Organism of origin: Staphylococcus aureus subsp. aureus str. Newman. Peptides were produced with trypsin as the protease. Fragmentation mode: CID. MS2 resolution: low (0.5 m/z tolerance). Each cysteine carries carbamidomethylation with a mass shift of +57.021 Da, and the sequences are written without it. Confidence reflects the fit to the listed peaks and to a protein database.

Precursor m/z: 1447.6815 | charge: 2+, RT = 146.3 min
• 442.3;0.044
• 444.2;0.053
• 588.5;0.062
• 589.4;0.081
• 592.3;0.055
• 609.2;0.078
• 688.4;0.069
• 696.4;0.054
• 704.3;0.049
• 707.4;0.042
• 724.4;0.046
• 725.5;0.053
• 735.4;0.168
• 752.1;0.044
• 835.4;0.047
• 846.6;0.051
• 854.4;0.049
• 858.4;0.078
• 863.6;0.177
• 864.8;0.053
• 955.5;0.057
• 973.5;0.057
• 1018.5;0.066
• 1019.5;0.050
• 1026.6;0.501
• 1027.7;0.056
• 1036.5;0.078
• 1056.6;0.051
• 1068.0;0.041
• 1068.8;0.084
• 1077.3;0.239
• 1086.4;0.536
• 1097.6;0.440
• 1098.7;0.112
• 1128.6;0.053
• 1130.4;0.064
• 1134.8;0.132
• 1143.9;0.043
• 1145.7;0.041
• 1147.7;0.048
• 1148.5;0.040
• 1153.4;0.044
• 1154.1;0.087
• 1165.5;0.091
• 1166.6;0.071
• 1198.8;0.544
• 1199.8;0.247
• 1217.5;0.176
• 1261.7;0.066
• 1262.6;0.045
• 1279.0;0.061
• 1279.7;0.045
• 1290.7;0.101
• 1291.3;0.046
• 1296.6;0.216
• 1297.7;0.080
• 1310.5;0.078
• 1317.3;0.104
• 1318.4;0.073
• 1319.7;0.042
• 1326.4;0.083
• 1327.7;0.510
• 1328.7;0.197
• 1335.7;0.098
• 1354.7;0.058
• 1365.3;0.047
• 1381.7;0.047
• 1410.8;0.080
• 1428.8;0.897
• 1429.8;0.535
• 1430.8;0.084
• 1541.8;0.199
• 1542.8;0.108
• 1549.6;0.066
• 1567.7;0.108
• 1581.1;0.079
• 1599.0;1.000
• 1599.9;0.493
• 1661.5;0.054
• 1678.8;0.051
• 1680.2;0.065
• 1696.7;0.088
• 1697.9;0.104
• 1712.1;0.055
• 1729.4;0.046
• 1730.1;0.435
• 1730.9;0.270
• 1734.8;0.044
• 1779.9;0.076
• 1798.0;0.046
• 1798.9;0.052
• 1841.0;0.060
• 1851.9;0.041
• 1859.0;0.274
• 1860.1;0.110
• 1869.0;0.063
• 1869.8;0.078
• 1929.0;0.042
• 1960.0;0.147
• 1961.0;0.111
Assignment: ENAFFDPNTEMGLTETAYQFTAGVLK, probability 99%
Mods: none
Molecular formula: C130H192N30O43S
Monoisotopic mass: 2893.3480 Da
Mass error: +0.1 ppm
Intensity explained: 82%
Residues whose order the peaks leave open: E1-N2, P7-N8, T21-K26
Marked peaks: 444.2 (b4-H2O) | 588.5 (y6) | 592.3 (b5-NH3) | 609.2 (b5) | 696.4 (a6) | 707.4 (b6-NH3) | 724.4 (b6) | 735.4 (y7) | 846.6 (y8-NH3) | 863.6 (y8) | 1018.5 (b9-H2O) | 1026.6 (y9) | 1027.7 (y9 13C) | 1036.5 (b9) | 1077.3 (y20-H2O^2) | 1086.4 (y20^2) | 1097.6 (y10) | 1098.7 (y10 13C) | 1134.8 (y21-H2O^2) | 1147.7 (b10-H2O) | 1165.5 (b10) | 1166.6 (b10 13C) | 1198.8 (y11) | 1199.8 (y11 13C) | 1217.5 (y22^2) | 1279.7 (b11-NH3) | 1290.7 (y23^2) | 1296.6 (b11) | 1297.7 (b11 13C) | 1317.3 (y24-H2O^2) | 1326.4 (y24^2) | 1327.7 (y12) | 1328.7 (y12 13C) | 1335.7 (b12-H2O) | 1410.8 (y13-H2O) | 1428.8 (y13) | 1429.8 (y13 13C) | 1541.8 (y14) | 1542.8 (y14 13C) | 1549.6 (b14-H2O) | 1567.7 (b14) | 1599.0 (y15) | 1599.9 (y15 13C) | 1678.8 (b15-H2O) | 1696.7 (b15) | 1712.1 (y16-H2O) | 1730.1 (y16) | 1730.9 (y16 13C) | 1779.9 (b16-H2O) | 1798.0 (b16) | 1798.9 (b16 13C) | 1841.0 (y17-H2O) | 1851.9 (b17-NH3) | 1859.0 (y17) | 1860.1 (y17 13C) | 1869.0 (b17) | 1869.8 (b17 13C) | 1960.0 (y18) | 1961.0 (y18 13C)